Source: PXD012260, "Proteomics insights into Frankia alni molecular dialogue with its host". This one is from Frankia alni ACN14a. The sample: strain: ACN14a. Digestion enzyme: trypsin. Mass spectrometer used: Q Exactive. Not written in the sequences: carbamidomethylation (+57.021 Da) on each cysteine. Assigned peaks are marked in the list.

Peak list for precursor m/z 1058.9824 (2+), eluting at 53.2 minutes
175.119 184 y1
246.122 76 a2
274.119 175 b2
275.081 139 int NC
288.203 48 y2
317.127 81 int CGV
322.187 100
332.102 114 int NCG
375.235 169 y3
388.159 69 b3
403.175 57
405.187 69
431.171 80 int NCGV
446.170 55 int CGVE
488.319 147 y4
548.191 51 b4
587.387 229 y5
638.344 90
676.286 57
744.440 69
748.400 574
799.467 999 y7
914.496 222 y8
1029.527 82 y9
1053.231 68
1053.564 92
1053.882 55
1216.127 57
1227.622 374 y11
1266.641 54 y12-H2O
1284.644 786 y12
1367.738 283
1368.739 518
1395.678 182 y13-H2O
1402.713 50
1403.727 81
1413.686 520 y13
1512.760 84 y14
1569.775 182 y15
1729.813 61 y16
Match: SWNCGVEGPTDDPDVLSLR
Est. probability: 99%
Molecular formula: C89H137N25O33S
Calculated mass: 2115.9531 Da
Error: -1.4 ppm
Bond coverage: 15 of 18
Protein: Isoamylase (iam, Q0RNW9)
Location: 509-527
Observed mass: 2115.950 Da
Residues whose order the peaks leave open: S1-W2, P9-T10, P13-D14